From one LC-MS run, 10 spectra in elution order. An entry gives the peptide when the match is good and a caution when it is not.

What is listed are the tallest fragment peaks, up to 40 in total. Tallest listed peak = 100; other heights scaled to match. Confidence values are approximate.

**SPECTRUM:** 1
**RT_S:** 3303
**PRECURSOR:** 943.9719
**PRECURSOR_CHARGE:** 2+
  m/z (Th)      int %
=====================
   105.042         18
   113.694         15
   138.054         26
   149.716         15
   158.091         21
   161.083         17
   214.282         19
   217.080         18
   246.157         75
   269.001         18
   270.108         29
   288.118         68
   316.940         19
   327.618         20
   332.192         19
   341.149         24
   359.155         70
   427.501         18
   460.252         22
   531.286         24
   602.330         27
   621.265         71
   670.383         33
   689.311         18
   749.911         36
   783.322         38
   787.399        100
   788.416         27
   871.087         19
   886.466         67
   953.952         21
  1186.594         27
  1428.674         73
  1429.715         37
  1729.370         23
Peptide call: ASEAVGNATQAVGQAAQNAK selected as M+1, probability 0.55; alternatively ASEAVGN[Deamidated]ATQAVGQAAQNAK, probability 0.35
Deamidation and a 13C precursor both add about 1 Da.
Protein: Uncharacterized protein (D9Q98_008971, A0A9D4TGY1)
Fragment assignments under the best match: 217.080 int(SE) | 270.108 b3-18 | 288.118 b3 | 332.192 y3 | 341.149 b4-18 | 359.155 b4 | 460.252 y4 | 531.286 y5 | 602.330 y6 | 787.399 y8 | 886.466 y9 | 1186.594 y12

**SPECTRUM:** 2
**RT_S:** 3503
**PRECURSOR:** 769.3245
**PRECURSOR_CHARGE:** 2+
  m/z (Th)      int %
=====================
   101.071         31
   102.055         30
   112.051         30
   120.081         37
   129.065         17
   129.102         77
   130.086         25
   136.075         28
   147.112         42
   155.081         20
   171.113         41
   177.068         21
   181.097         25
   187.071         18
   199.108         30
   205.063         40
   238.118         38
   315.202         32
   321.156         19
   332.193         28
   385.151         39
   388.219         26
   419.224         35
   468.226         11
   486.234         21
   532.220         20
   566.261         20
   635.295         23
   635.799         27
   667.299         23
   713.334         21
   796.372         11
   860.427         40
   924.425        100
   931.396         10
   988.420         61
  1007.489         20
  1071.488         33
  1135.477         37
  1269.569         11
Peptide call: M[Oxidation]GPTFGAM[Dioxidation]FMSGQK, probability 0.55; alternatively M[Oxidation]GPTFGAMFM[Dioxidation]SGQK, probability 0.35
Same sequence; the site is what is uncertain.
Protein: Thiamine thiazole synthase, chloroplastic (THI1, A9XHY7)
Fragment assignments under the best match: 101.071 immonium Q | 120.081 immonium F | 129.102 y1-18 | 130.086 y1-17 | 147.112 y1 | 177.068 a2 | 205.063 b2 | 238.118 b3-64 | 332.193 y3 | 385.151 b4-18 | 419.224 y4 | 486.234 b5-64 | 532.220 b5-18 | 667.299 y12^2 | 931.396 y8 | 988.420 y9 | 1135.477 y10

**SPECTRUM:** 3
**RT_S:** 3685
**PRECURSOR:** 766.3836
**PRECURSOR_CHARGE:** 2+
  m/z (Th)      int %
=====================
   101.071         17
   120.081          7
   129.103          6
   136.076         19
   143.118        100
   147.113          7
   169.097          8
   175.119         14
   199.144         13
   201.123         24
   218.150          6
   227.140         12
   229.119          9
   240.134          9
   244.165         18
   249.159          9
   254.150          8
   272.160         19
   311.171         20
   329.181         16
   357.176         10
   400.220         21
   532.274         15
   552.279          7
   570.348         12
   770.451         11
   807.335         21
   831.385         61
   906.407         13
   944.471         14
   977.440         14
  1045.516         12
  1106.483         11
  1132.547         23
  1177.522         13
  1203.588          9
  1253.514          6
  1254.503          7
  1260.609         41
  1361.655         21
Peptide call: [Carbamidomethyl]-ITGASTLPSDEVER, probability 0.85
Molecular formula: C63H106N18O26
Share of listed intensity explained: 65%
Protein: Uncharacterized protein (D9Q98_000331, A0A9D4TXZ2)
Fragment assignments: 143.118 a1 | 175.119 y1 | 201.123 int(EV-28) | 229.119 int(EV) | 244.165 a2 | 254.150 b2-18 | 272.160 b2 | 311.171 b3-18 | 329.181 b3 | 400.220 b4 | 532.274 y4 | 831.385 y7 | 944.471 y8 | 1045.516 y9 | 1132.547 y10 | 1203.588 y11 | 1260.609 y12 | 1361.655 y13

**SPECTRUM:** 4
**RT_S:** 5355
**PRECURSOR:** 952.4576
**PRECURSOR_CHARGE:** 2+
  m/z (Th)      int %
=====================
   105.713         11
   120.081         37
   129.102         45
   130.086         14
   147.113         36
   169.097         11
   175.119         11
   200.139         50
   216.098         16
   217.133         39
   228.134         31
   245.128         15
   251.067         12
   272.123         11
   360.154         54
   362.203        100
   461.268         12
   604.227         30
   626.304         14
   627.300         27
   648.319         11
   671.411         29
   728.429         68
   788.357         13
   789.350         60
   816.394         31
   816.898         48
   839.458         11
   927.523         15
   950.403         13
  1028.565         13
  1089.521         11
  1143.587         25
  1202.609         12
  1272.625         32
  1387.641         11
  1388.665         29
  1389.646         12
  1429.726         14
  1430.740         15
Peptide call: VGDPFDEDTAQGPLVSQK selected as M+1, probability 0.99
Molecular formula: C82H127N21O31
Share of listed intensity explained: 65%
Protein: Aldehyde dehydrogenase domain-containing protein (D9Q98_006251, A0A9D4TXA8)
Fragment assignments: 120.081 immonium F | 129.102 a2 | 130.086 y1-17 | 147.113 y1 | 216.098 int(SQ) | 217.133 int(PF-28) | 245.128 int(PF) | 272.123 b3 | 360.154 int(DPF) | 362.203 y3 | 461.268 y4 | 604.227 int(PFDED) | 671.411 y6 | 728.429 y7 | 816.394 y15^2 | 816.898 y15^2 isotope | 839.458 y8-17 | 927.523 y9 | 1028.565 y10 | 1143.587 y11 | 1272.625 y12

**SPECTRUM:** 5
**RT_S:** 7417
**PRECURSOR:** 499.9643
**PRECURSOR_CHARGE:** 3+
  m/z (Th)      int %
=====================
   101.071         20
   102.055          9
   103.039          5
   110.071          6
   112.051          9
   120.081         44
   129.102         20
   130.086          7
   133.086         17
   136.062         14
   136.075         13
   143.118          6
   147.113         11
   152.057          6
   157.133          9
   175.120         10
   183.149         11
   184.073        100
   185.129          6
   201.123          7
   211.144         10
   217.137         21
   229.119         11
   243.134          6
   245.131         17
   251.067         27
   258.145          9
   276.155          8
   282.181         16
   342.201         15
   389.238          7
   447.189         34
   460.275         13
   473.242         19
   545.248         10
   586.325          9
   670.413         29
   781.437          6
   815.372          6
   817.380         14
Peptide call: MIVELIQPIAIEK selected as M+1, probability 0.99
Molecular formula: C69H121N15O19S
Share of listed intensity explained: 38%
Protein: Elongation factor Tu, chloroplastic (tufA, P56292)
Fragment assignments: 101.071 immonium Q | 102.055 immonium E | 129.102 y1-18 | 130.086 y1-17 | 147.113 y1 | 217.137 a2 | 245.131 b2 | 258.145 y2-18 | 276.155 y2 | 282.181 int(PIA) | 342.201 int(IVE) | 389.238 y3 | 460.275 y4 | 473.242 b4 | 586.325 b5 | 670.413 y6 | 781.437 y7-17

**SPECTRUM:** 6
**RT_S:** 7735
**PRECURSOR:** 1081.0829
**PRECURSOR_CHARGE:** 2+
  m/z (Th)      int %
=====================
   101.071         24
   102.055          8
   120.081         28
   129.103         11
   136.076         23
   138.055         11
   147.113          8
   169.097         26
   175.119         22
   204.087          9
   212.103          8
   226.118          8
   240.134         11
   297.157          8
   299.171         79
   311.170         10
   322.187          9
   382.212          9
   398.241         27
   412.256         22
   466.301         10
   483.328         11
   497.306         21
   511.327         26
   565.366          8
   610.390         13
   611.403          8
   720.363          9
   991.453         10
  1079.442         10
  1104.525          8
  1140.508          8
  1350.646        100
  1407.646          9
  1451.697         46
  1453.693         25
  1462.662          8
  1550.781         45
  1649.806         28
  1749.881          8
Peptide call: IGQLVVVTPLGGGGGTGFFGGGGR selected as M+1, probability 0.90
Molecular formula: C97H154N28O28
Share of listed intensity explained: 58%
Protein: NAD(P)-binding domain-containing protein (D9Q98_000565, A0A9D4TYC5)
Fragment assignments: 101.071 immonium Q | 120.081 immonium F | 175.119 y1 | 299.171 b3 | 398.241 int(GQLV) | 412.256 b4 | 483.328 a5 | 511.327 b5 | 610.390 b6 | 1140.508 y14 | 1350.646 y16 | 1451.697 y17 | 1550.781 y18

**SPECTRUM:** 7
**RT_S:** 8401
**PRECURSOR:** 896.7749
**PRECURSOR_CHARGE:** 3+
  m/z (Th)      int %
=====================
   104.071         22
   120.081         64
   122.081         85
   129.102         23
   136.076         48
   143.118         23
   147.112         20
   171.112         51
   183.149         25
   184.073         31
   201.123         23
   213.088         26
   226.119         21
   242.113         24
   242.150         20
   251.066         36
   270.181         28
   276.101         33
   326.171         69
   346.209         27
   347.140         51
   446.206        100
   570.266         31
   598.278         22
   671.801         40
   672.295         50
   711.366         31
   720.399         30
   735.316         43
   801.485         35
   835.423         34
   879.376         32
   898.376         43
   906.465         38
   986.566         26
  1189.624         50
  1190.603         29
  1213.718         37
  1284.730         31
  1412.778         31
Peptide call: M[Oxidation]QAVPEESAASATAAAAGLASNDPLDIV selected as M+2, probability 0.40
Fragment assignments: 276.101 b2 | 347.140 b3 | 446.206 b4 | 672.295 b6

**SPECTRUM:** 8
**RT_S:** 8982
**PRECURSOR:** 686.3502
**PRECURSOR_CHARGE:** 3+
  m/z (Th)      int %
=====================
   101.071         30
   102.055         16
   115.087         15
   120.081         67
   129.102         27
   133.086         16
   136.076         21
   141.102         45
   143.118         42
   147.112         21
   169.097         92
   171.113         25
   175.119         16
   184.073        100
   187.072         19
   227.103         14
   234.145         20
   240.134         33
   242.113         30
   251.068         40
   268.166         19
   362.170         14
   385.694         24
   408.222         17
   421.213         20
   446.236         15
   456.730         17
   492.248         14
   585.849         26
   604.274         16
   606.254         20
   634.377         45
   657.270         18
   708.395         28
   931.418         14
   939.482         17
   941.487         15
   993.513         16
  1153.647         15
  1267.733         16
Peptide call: AVGFTEADGTLGEVFDVISK selected as M+2, probability 0.90
Molecular formula: C92H143N21O32
Share of listed intensity explained: 27%
Protein: Acetohydroxy-acid reductoisomerase (D9Q98_007282, A0A9D4TL87)
Fragment assignments: 102.055 immonium E | 120.081 immonium F | 129.102 y1-18 | 143.118 a2 | 147.112 y1 | 171.113 b2 | 234.145 y2 | 362.170 int(VFD) | 708.395 y6 | 931.418 b10-18 | 993.513 y9

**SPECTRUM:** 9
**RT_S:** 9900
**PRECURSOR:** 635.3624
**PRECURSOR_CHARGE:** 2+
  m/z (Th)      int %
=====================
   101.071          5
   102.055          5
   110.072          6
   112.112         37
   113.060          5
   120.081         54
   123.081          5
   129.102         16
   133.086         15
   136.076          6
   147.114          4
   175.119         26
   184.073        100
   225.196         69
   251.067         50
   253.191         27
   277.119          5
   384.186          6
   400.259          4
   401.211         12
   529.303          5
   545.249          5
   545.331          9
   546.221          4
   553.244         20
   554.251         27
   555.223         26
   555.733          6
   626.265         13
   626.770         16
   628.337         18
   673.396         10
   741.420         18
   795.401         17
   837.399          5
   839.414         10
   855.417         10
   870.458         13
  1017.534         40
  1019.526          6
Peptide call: [Delta:H(2)C(2)]-LIFELGGIPER, probability 0.85
Share of listed intensity explained: 46%
Protein: Tr-type G domain-containing protein (D9Q98_006853, A0A9D4TJ30)
Fragment assignments: 102.055 immonium E | 112.112 a1 | 120.081 immonium F | 175.119 y1 | 225.196 a2 | 253.191 b2 | 277.119 int(FE) | 384.186 y3-17 | 400.259 b3 | 401.211 y3 | 529.303 b4 | 628.337 y6 | 741.420 y7 | 870.458 y8 | 1017.534 y9

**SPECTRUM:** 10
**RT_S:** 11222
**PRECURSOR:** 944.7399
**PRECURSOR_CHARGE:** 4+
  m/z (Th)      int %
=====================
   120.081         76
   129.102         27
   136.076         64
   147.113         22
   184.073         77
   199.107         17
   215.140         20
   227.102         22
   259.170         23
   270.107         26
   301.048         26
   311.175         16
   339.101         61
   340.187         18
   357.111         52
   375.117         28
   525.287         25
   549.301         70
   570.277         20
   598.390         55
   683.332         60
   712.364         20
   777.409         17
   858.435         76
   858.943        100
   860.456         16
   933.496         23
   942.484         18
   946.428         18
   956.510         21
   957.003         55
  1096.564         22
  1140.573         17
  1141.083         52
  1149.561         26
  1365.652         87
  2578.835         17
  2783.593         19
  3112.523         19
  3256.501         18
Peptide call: KLFLPGGLM[Oxidation]DRDEINPVLNGTLPGDYGYDPLGLAK selected as M+1, probability 0.30; alternatively KLFLPGGLM[Oxidation]DRDEINPVLN[Deamidated]GTLPGDYGYDPLGLAK, probability 0.20; alternatively KLFLP[Oxidation]GGLMDRDEINPVLNGTLPGDYGYDPLGLAK selected as M+1, probability 0.05
Fragment assignments under the best match: 120.081 immonium F | 129.102 y1-18 | 136.076 immonium Y | 147.113 y1 | 270.107 int(PGD) | 598.390 y6 | 683.332 y13^2 | 858.435 b15^2 | 858.943 b15^2 isotope | 933.496 y9 | 956.510 b17^2 | 957.003 b17^2 isotope | 1096.564 y10 | 1140.573 b21-17^2 | 1141.083 b21-17^2 isotope | 1365.652 y13 | 3112.523 y30-64

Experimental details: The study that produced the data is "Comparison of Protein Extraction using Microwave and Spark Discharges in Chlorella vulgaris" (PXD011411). Sample from Chlorella vulgaris. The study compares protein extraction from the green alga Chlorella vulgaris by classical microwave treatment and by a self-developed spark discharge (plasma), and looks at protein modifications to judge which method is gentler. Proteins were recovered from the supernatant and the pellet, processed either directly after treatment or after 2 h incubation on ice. Sample conditions: material: whole cells; treatment: spark discharge; extract: pellet; time: directly processed. Proteolysis was carried out with trypsin. Spectra from Q Exactive, fragmentation method HCD.